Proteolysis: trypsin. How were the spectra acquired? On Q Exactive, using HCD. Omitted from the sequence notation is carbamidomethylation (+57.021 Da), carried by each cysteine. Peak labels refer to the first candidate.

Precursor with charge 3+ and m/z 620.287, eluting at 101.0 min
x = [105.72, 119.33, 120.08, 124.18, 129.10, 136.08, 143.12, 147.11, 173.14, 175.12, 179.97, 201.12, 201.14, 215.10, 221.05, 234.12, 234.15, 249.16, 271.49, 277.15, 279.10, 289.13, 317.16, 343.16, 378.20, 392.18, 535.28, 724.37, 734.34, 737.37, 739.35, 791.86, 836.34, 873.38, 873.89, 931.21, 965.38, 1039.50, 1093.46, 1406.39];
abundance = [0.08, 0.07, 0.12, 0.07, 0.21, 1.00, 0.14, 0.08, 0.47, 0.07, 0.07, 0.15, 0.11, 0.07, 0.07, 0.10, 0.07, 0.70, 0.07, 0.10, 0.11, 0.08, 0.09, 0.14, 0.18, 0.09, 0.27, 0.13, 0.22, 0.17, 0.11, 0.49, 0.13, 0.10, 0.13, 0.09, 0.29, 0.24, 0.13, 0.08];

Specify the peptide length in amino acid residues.
A total of 16 residues.

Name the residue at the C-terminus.
Lysine (K).

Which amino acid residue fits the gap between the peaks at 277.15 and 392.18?
Measured gap 115.03 versus residue mass 115.03: a match to aspartate (D).

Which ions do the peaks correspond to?
147.11  y1 +K
234.15  y2 +S
378.20  y4 +GS
836.34  y8
965.38  y9 +E
734.34  y13^2
791.86  y14^2 +D
873.38  y15^2 +Y
277.15  b2 +LY
392.18  b3 +D
129.10  y1-H2O
249.16  a2
279.10  internal YD
343.16  internal DLN
120.08  F immonium
136.08  Y immonium

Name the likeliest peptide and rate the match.
1) LYDLNFKEDNNDGSSK: 0.99

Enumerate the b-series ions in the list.
b2 and b3.